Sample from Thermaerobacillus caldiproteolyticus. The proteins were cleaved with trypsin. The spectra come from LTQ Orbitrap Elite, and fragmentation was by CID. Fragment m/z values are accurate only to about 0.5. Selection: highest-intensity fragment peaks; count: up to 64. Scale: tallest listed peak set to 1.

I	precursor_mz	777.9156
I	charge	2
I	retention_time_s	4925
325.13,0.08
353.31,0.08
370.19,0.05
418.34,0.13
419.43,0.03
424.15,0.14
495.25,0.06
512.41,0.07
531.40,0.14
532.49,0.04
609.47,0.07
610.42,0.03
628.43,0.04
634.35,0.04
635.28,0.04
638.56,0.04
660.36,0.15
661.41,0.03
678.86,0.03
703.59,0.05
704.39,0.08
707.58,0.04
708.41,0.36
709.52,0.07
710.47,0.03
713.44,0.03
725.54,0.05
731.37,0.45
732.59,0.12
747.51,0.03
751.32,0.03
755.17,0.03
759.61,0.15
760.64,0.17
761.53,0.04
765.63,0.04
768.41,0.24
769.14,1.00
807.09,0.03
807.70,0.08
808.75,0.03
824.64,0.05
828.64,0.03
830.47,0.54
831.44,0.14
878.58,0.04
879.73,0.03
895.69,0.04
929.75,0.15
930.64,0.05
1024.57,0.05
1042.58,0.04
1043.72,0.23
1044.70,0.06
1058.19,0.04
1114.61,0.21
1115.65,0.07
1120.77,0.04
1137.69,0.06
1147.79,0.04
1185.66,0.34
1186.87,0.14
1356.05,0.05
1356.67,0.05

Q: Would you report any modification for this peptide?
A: No, nothing to report.

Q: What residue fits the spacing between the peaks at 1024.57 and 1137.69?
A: A gap of 113.12 fits leucine or isoleucine (L/I), residue mass 113.08.

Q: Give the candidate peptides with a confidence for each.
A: QAGIAANVVAEINER
Probability correct: 99%
Competing matches: none close

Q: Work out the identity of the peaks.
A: 418.34 -> y3; 531.40 -> y4; 660.36 -> y5; 731.37 -> y6; 830.47 -> y7; 1043.72 -> y9; 1114.61 -> y10; 1185.66 -> y11; 370.19 -> b4; 512.41 -> b6; 725.54 -> b8; 824.64 -> b9; 1024.57 -> b11; 1137.69 -> b12; 713.44 -> y6-H2O; 353.31 -> b4-NH3; 424.15 -> b5-NH3; 495.25 -> b6-NH3; 708.41 -> b8-NH3; 878.58 -> b10-NH3; 769.14 -> precursor-H2O(2+); 419.43 -> y3 iso1; 532.49 -> y4 iso1; 661.41 -> y5 iso1; 709.52 -> b8-NH3 iso1; 831.44 -> y7 iso1; 1044.70 -> y9 iso1; 1115.65 -> y10 iso1

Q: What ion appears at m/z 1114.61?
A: The identity of the m/z 1114.61 peak is y10: the last 10 residues (ANVVAEINER), charge 1+.

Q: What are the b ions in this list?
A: b4, b6, b8, b9, b11 and b12.

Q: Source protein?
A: Pyruvate dehydrogenase E1 component beta subunit (HNR31_000920, A0A7W0BY17), residues 266 to 280.